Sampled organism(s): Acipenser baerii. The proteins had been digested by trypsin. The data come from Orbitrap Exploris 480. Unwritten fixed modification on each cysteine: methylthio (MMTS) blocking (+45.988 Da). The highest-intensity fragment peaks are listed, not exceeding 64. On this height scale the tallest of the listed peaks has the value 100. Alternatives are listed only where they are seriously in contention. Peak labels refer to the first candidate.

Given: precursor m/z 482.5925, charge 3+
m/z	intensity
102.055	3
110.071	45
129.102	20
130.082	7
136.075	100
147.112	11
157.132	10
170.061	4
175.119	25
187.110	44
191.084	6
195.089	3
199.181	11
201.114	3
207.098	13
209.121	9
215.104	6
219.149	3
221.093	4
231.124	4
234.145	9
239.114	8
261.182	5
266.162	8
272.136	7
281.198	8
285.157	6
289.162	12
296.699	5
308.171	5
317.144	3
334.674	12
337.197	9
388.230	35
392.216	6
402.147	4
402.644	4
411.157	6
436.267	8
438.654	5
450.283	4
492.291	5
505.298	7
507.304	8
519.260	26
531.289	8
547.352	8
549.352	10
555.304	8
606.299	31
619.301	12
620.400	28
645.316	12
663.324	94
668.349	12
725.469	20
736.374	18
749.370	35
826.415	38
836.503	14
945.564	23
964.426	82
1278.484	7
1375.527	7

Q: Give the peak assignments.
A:
y1 175.119
y2 289.162
y3 388.230
y5 606.299
y6 663.324
b2 266.162
b3 337.197
b4 436.267
b5 549.352
y2-17 272.136
y6-18 645.316
internal-YG 221.093
internal-HAV 308.171
imm H 110.071
imm Y 136.075

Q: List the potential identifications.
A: {"KHAVLAYGSMVNR": "99%"}

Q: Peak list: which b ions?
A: b2, b3, b4 and b5.